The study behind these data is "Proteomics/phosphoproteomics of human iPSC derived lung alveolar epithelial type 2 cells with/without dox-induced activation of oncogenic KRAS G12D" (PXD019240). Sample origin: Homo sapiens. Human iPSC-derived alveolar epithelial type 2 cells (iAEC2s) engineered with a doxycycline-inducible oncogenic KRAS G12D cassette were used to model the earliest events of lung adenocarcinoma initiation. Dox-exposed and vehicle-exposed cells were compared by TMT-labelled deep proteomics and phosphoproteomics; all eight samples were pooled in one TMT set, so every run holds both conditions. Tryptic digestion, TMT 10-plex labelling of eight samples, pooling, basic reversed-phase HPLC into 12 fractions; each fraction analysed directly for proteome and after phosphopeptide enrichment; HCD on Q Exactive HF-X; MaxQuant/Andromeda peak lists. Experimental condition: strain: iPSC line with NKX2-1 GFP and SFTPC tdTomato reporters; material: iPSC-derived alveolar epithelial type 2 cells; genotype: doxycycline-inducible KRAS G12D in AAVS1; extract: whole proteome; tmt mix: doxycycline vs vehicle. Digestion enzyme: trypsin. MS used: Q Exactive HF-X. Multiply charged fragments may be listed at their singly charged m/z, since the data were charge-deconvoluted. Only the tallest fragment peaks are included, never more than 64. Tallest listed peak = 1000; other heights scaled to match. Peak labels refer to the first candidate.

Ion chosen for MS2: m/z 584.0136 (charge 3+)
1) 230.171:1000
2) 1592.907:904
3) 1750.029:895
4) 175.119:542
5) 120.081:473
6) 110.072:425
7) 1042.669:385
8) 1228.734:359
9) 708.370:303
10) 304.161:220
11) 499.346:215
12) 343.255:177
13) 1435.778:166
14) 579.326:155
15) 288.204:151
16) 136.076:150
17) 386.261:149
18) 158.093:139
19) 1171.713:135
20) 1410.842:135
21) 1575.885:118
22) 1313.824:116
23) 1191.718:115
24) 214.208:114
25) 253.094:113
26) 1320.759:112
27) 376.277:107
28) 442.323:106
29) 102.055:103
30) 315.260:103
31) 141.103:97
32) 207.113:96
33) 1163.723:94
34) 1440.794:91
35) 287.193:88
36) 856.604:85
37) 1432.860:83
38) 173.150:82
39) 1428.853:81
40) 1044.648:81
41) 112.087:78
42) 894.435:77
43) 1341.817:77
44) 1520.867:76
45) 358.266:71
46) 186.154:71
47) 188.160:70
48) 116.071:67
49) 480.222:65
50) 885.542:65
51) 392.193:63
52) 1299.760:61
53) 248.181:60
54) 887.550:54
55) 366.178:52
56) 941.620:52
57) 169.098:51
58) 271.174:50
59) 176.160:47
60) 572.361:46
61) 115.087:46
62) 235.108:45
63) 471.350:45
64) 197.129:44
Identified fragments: 175.119 -> y1+ +R | 579.326 -> y5+ | 708.370 -> y6+ +E | 894.435 -> y8+ +AD | 287.193 -> b1+ +[+229.1629]-G | 386.261 -> b2+ +V | 499.346 -> b3+ +L | 856.604 -> b4+ +K[+229.1629] | 1042.669 -> b6+ +AD | 1171.713 -> b7+ +E | 1228.734 -> b8+ +G | 1341.817 -> b9+ +I | 1428.853 -> b10+ +S | 158.093 -> y1-NH3+ | 392.193 -> y3-NH3+ | 1410.842 -> b10-H2O+ | 358.266 -> a2+ | 471.350 -> a3+ | 1313.824 -> a9+ | 1750.029 -> prec+ | 102.055 -> immonium E | 112.087 -> immonium R-NH3 | 120.081 -> immonium F | 230.171 -> tag ion
Sequence: [+229.1629]-GVLK[+229.1629]ADEGISFR
Assignment confidence: 99%
Modifications: a TMT 6/10/11-plex tag on the N-terminus and a TMT 6/10/11-plex tag on K4 | Chemical formula: C73[13C]8H134N18[15N]2O22 | Matched intensity: 55% | Backbone bonds with an ion: 10 of 11 | Protein match: Peroxiredoxin-1 (PRDX1, Q06830) | Position in protein: 117-128 | Measured neutral mass: 1749.019 Da | Termini: one end was not made by the enzyme | Residues whose order the peaks leave open: A5-D6